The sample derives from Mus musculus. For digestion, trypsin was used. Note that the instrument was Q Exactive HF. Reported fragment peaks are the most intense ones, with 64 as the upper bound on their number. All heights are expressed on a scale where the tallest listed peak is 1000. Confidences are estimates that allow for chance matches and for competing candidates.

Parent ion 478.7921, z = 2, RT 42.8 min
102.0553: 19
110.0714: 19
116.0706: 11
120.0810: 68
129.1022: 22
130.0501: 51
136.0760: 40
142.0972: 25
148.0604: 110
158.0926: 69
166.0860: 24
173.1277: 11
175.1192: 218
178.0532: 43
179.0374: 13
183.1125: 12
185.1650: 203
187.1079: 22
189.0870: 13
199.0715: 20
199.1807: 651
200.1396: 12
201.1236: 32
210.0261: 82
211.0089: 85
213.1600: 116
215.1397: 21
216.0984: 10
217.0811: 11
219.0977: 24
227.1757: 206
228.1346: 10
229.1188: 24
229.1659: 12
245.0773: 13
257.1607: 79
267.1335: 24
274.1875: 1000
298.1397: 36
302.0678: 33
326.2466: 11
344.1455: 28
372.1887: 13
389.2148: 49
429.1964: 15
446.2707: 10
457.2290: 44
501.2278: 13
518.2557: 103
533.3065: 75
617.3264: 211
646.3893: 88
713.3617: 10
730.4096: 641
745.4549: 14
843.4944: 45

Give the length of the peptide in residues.
The peptide has 8 residues.

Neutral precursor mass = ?
Using (m/z − 1.00728) × 2, the mass is 955.570 Da.

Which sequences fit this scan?
LILVEDVR (prob. 99%)

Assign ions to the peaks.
{"imm E": 102.0553, "y1-NH3": 158.0926, "y1": 175.1192, "int(LV-CO)": 185.1650, "a2": 199.1807, "int(VE-CO)": 201.1236, "int(LV)": 213.1600, "int(ED-CO)": 217.0811, "b2": 227.1757, "int(VE)": 229.1188, "int(ED)": 245.0773, "y2-NH3": 257.1607, "y2": 274.1875, "int(ILV)": 326.2466, "int(VED)": 344.1455, "y3-NH3": 372.1887, "y3": 389.2148, "int(LVED)": 457.2290, "y4-NH3": 501.2278, "y4": 518.2557, "y5": 617.3264, "y6": 730.4096, "y7": 843.4944}

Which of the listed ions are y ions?
y1, y2, y3, y4, y5, y6 and y7.